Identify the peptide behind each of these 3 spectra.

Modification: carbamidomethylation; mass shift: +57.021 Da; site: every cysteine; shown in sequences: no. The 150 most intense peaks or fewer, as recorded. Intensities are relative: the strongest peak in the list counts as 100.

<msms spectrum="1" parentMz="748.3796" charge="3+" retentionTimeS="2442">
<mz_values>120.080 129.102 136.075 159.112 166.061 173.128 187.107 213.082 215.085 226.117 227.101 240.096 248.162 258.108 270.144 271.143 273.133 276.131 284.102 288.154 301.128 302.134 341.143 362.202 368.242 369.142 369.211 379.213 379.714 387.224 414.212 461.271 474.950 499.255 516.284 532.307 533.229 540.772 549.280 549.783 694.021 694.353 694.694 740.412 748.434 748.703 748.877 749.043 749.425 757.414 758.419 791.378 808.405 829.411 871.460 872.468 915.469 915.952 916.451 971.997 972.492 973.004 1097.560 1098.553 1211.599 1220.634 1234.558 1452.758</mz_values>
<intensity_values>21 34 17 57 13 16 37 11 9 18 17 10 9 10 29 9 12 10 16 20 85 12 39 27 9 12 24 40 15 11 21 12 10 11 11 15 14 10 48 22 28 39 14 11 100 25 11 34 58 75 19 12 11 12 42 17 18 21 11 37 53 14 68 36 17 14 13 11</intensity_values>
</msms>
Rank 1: SVTVFQEQLNPENPQAVNTK [99%]
Calculated mass: 2242.1230 Da | Mass error: -2.7 ppm | From protein: Retinoblastoma-like protein homolog lin-35 (lin-35, G5EDT1) | Precursor neutral mass: 2242.117 Da
Annotation: 248.162 y2; 362.202 y3; 461.271 y4; 532.307 y5; 757.414 y7; 379.213 y7(2+); 871.460 y8; 1097.560 y10; 549.280 y10(2+); 1211.599 y11; 1452.758 y13; 187.107 b2; 288.154 b3; 387.224 b4; 129.102 y1-H2O; 540.772 y10-NH3(2+); 270.144 b3-H2O; 369.211 b4-H2O; 516.284 b5-H2O; 159.112 a2; 226.117 internal-PQ; 227.101 internal-PE; 240.096 internal-QE-H2O; 258.108 internal-QE; 276.131 internal-FQ; 341.143 internal-NPE; 120.080 immonium F; 379.714 y7(2+) iso1; 549.783 y10(2+) iso1; 758.419 y7 iso1; 872.468 y8 iso1

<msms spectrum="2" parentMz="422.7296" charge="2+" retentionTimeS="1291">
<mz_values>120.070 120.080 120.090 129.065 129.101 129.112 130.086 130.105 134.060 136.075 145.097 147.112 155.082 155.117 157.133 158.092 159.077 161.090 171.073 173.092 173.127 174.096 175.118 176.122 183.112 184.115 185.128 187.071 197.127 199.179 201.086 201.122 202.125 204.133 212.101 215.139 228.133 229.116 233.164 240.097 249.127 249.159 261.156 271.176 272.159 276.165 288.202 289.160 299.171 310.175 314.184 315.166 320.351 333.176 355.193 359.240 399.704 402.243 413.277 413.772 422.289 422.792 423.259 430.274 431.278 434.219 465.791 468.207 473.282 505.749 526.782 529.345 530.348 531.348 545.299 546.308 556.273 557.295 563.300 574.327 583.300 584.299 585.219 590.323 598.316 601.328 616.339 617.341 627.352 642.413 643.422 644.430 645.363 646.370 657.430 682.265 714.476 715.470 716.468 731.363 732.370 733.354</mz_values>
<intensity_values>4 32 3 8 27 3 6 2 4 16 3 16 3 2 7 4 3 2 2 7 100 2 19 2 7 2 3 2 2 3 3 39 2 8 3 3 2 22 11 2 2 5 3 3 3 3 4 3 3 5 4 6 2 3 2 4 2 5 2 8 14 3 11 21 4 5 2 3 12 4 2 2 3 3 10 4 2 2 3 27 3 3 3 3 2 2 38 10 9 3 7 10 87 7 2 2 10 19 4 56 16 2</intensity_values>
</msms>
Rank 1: IDADAALR [99%]
Calculated mass: 843.4450 Da | Mass error: -0.5 ppm | From protein: Cyclin-dependent-like kinase 5 (cdk-5, G5ECH7) | Precursor neutral mass: 843.445 Da
Annotation: 175.118 y1; 288.202 y2; 359.240 y3; 430.274 y4; 545.299 y5; 616.339 y6; 731.363 y7; 229.116 b2; 158.092 y1-NH3; 271.176 y2-NH3; 468.207 b5-H2O; 201.122 a2; 272.159 a3; 129.112 immonium R; 176.122 y1 iso1; 202.125 a2 iso1; 431.278 y4 iso1; 617.341 y6 iso1; 732.370 y7 iso1

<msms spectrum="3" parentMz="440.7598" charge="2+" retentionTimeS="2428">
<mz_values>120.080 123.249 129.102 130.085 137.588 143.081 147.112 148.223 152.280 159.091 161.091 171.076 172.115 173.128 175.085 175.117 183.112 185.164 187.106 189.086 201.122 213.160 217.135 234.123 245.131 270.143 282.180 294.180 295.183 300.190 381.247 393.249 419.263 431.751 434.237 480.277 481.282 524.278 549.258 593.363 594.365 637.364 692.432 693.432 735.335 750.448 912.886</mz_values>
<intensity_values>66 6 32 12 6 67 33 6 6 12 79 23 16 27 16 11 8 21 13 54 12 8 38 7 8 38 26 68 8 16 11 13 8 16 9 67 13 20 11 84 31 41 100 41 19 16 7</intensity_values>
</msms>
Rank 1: STVLSVFK [99%]
Calculated mass: 879.5066 Da | Mass error: -1.7 ppm | From protein: Probable V-type proton ATPase subunit H 1 (vha-18, Q20666) | Precursor neutral mass: 879.505 Da
Annotation: 147.112 y1; 294.180 y2; 393.249 y3; 480.277 y4; 593.363 y5; 692.432 y6; 189.086 b2; 129.102 y1-H2O; 130.085 y1-NH3; 171.076 b2-H2O; 270.143 b3-H2O; 161.091 a2; 431.751 precursor-H2O(2+); 173.128 internal-TV-CO; 183.112 internal-TV-H2O; 185.164 internal-VL-CO; 187.106 internal-SV; 201.122 internal-TV; 213.160 internal-VL; 282.180 internal-VLS-H2O; 300.190 internal-VLS; 120.080 immonium F; 295.183 y2 iso1; 481.282 y4 iso1; 594.365 y5 iso1; 693.432 y6 iso1

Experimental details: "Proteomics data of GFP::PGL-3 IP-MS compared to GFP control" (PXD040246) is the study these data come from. Source organism: Caenorhabditis elegans. Sample conditions: material: embryos; treatment: heat stress (26 °C); extract: GFP-Trap immunoprecipitation. Proteins were digested with trypsin. Data were collected with HCD fragmentation on Orbitrap Exploris 480.